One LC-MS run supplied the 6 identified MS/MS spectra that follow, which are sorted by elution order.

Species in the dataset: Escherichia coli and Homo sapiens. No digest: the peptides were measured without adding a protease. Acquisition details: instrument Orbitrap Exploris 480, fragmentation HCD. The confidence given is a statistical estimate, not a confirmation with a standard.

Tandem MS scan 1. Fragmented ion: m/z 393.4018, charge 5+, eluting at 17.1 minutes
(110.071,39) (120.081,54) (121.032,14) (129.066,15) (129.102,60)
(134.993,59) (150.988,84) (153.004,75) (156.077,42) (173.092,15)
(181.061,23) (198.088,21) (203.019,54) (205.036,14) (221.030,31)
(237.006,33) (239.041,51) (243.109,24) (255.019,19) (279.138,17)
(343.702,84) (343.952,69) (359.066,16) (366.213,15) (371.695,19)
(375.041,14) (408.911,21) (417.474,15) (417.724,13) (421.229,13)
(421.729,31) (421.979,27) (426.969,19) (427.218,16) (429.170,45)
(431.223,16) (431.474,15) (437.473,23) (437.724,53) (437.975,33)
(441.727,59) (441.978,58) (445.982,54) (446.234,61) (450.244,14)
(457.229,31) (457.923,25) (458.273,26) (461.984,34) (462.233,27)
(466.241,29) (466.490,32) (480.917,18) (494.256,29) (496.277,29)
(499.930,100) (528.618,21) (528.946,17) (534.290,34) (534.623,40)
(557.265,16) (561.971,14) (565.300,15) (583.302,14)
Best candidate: TNM(+15.99)NDFKRVVGKKGESH, probability 99%
Peak assignments: 110.071 imm(H), 120.081 imm(F), 156.077 y1, 198.088 b2-H2O, 243.109 y2, 279.138 y5 2+, 366.213 y10 3+, 371.695 y7 2+, 408.911 y11 3+, 421.229 y8 2+, 429.170 y4, 496.277 y13 3+, 534.290 y14 3+, 534.623 y14 3+ M+1, 557.265 y5, 583.302 y15 3+

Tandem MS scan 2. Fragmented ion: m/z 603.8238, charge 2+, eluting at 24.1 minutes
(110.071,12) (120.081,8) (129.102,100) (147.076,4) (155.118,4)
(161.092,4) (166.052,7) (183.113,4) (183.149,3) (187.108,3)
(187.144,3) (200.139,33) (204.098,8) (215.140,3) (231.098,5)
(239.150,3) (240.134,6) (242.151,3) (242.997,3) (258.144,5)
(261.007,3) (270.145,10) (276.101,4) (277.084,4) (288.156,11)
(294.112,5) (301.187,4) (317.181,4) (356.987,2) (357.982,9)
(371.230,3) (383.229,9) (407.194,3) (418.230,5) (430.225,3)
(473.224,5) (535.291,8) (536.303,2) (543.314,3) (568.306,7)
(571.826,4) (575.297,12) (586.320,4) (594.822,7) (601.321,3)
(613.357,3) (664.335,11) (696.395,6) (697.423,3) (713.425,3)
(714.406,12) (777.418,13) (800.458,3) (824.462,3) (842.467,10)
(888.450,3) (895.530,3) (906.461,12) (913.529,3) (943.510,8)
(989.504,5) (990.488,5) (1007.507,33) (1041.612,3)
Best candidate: AKTEIEKLQM(+15.99), probability 99%
Peak assignments: 166.052 y1, 183.113 b2-NH3, 200.139 b2, 276.101 y2-H2O, 277.084 y2-NH3, 294.112 y2, 301.187 b3, 371.230 int(IEK), 407.194 y3, 473.224 int(TEIE), 535.291 y4, 536.303 y9-CH4SO 2+, 543.314 b5, 568.306 y9 2+, 571.826 p-CH4SO 2+, 594.822 p-H2O 2+, 664.335 y5, 713.425 y6-CH4SO, 777.418 y6, 800.458 b7, 842.467 y7-CH4SO, 888.450 y7-H2O, 895.530 b8-H2O, 906.461 y7, 913.529 b8, 943.510 y8-CH4SO, 989.504 y8-H2O, 990.488 y8-NH3, 1007.507 y8

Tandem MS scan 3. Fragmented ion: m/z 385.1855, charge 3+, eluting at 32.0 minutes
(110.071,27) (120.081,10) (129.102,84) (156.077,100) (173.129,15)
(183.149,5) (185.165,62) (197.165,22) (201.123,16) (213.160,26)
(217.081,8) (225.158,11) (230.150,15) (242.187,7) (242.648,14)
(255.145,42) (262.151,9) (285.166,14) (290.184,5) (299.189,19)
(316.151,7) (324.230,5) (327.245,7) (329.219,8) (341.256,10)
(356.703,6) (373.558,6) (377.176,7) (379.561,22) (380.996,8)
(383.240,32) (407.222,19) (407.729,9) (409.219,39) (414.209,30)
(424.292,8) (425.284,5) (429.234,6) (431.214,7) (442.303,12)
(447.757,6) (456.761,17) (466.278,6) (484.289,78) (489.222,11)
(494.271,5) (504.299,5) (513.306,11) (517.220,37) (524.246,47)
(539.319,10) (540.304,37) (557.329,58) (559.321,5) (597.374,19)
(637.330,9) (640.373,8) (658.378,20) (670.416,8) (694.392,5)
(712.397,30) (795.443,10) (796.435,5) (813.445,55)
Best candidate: RQECLDSRF, probability 90%
Peak assignments: 120.081 imm(F), 285.166 b2, 409.219 y3, 414.209 b3, 489.222 a4, 517.220 b4, 524.246 y4, 637.330 y5

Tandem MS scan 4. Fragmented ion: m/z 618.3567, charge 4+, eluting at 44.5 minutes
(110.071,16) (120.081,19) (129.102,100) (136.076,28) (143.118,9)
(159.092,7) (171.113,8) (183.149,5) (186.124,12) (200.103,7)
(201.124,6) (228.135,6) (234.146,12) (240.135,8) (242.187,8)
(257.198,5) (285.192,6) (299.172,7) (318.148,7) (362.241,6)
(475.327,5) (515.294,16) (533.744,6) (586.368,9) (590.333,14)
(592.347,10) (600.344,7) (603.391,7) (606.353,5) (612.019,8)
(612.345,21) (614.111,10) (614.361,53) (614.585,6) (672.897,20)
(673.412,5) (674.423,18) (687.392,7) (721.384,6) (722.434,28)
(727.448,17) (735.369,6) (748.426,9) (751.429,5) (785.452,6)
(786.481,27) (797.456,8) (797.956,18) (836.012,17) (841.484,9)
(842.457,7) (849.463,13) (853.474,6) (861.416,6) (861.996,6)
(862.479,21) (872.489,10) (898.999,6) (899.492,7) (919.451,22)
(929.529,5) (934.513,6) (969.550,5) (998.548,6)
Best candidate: RGLTSVINQKLKDDEVAQLKKS, probability 99%
Peak assignments: 234.146 y2, 299.172 b6-NH3 2+, 362.241 y3, 475.327 y4, 515.294 b5, 586.368 a6, 603.391 y5, 614.111 p-NH3 4+, 614.361 b6, 674.423 y6, 687.392 y12 2+, 727.448 b7, 751.429 y13 2+, 841.484 b8, 849.463 b15 2+, 872.489 y15 2+, 898.999 b16 2+, 934.513 b17 2+, 969.550 b9, 998.548 b18 2+

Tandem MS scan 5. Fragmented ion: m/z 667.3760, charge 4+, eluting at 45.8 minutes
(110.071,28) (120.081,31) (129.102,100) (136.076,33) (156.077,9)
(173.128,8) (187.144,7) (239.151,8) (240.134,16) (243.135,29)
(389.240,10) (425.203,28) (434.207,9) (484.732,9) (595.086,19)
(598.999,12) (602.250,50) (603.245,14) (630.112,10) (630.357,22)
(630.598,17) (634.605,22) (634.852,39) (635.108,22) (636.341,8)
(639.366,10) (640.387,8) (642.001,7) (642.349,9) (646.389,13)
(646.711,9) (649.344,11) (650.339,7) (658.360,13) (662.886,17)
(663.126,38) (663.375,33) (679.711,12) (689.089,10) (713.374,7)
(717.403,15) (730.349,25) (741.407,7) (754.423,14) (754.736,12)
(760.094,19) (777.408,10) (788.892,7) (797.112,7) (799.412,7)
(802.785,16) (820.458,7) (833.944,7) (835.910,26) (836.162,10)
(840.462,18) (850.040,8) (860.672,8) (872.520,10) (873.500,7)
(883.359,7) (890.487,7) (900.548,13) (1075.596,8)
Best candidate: SGREGDKHTLSKKELKELIQKEL, probability 99%
Peak assignments: 110.071 imm(H), 243.135 y2-H2O, 389.240 y3, 425.203 b8-H2O 2+, 434.207 b8 2+, 484.732 b9 2+, 598.999 b16 3+, 602.250 b6, 642.001 b17 3+, 646.389 y16 3+, 662.886 p-H2O 4+, 663.126 p-NH3 4+, 663.375 p-NH3 4+ M+1, 679.711 b18 3+, 689.089 y17 3+, 717.403 b19 3+, 730.349 b7, 760.094 b20 3+, 777.408 b14 2+, 802.785 b21 3+, 833.944 b15 2+, 872.520 y7, 900.548 y15 2+, 1075.596 b19 2+

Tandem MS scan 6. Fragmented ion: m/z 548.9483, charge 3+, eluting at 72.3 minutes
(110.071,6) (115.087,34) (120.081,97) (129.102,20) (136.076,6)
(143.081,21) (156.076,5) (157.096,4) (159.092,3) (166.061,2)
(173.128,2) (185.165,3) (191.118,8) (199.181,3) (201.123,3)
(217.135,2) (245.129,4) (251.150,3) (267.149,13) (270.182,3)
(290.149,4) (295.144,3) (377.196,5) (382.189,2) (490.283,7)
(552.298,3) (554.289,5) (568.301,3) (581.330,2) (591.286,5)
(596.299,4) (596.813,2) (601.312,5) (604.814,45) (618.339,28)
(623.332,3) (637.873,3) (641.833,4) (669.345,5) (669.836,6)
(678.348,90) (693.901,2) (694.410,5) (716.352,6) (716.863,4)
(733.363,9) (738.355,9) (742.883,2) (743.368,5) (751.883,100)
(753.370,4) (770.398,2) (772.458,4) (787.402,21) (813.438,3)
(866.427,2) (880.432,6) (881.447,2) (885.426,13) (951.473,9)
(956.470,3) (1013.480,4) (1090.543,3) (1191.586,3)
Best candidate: AAFFTRAFDQIRMA, probability 99%
Peak assignments: 115.087 a2, 120.081 imm(F), 143.081 b2, 267.149 int(FF-CO), 290.149 b3, 295.144 int(FF), 377.196 y3, 490.283 y4, 554.289 y9 2+, 596.299 y10-NH3 2+, 601.312 y5-NH3, 604.814 y10 2+, 618.339 y5, 669.345 y11-H2O 2+, 669.836 y11-NH3 2+, 678.348 y11 2+, 733.363 y6, 742.883 y12-H2O 2+, 743.368 y12-NH3 2+, 751.883 y12 2+, 787.402 y13 2+, 880.432 y7, 951.473 y8, 1090.543 y9-NH3, 1191.586 y10-NH3